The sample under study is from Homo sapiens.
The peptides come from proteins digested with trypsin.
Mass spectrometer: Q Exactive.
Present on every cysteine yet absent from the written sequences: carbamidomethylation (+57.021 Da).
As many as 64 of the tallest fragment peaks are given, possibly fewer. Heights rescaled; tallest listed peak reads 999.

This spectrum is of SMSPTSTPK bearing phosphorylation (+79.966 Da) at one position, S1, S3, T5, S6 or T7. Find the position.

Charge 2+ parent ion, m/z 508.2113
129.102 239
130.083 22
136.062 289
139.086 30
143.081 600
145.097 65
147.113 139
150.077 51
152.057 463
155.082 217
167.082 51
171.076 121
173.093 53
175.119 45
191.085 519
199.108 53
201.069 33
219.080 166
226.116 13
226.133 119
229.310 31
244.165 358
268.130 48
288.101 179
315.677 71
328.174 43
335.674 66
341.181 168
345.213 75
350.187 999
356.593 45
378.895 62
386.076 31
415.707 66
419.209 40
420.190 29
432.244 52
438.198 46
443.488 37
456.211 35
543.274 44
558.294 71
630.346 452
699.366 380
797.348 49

The modification lies on S3, hence SMS[Phospho]PTSTPK. With the modification on S3 there is a fit to b_2 at 219.080 and y_7 at 797.348; with it on S1 there is not. There is a fit between y_6++ at 315.677, b_3 at 386.076 and y_6 at 630.346 and S3, and none between y_6++ at 315.677, b_3 at 386.076 and y_6 at 630.346 and T5. S3, not S6, is consistent with y_6++ at 315.677, y_4 at 432.244 and y_6 at 630.346.

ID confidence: secure, 99%
Identified fragments: 129.102 = y_1-H2O; 147.113 = y_1; 191.085 = a_2; 199.108 = int PT; 201.069 = b_2-H2O; 219.080 = b_2; 244.165 = y_2; 288.101 = b_3-H3PO4; 315.677 = y_6++; 345.213 = y_3; 350.187 = y_7-H3PO4++; 386.076 = b_3; 415.707 = y_8-H3PO4++; 432.244 = y_4; 630.346 = y_6; 699.366 = y_7-H3PO4; 797.348 = y_7